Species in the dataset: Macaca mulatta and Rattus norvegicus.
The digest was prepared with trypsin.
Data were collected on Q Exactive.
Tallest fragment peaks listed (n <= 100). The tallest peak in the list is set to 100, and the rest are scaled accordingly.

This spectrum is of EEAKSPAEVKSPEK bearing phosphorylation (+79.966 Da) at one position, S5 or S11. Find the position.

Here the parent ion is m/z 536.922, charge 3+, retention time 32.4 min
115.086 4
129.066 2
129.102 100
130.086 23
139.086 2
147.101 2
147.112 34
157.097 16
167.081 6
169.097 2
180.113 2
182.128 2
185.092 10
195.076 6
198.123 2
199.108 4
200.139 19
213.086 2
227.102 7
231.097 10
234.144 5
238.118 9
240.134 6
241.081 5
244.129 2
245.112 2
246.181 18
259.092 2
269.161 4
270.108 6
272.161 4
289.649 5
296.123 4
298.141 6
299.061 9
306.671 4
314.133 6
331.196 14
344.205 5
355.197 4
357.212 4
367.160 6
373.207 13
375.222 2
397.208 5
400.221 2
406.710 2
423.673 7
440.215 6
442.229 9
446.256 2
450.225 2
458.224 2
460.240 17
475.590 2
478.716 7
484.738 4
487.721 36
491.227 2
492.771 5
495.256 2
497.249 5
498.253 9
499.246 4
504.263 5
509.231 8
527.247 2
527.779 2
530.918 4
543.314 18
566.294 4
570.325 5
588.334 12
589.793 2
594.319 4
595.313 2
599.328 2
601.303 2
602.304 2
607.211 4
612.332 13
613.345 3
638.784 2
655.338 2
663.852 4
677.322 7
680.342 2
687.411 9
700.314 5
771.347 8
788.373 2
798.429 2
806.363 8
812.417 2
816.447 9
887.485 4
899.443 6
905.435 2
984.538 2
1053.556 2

The evidence from y4+ at 460.240, y5+ at 588.334 and y6+ at 687.411 fits S5 and not S11. Site: S5. Peptide: EEAKS[Phospho]PAEVKSPEK.

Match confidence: 90%
Alternatives: SPEKEEAKS[Phospho]PAEVK 5%
Peak annotations for the first candidate: 129.102: y1-H2O+ | 130.086: y1-NH3+ | 147.112: y1+ | 231.097: a2+ | 241.081: b2-H2O+ | 259.092: b2+ | 296.123: internal SPE-H2O | 298.141: internal PAE | 314.133: internal SPE | 344.205: y6++ | 355.197: y3-H2O+ | 357.212: internal EVK | 373.207: y3+ | 397.208: internal PAEV | 440.215: b4-H2O+ | 442.229: y4-H2O+ | 458.224: b4+ | 460.240: y4+ | 492.771: y9++ | 504.263: prec-H3PO4+++ | 527.247: b5-H3PO4+ | 530.918: prec-H2O+++ | 570.325: y5-H2O+ | 588.334: y5+ | 607.211: b5-H2O+ | 612.332: internal PAEVKS | 687.411: y6+ | 798.429: y7-H2O+ | 816.447: y7+ | 887.485: y8+ | 984.538: y9+ | 1053.556: y10-H3PO4+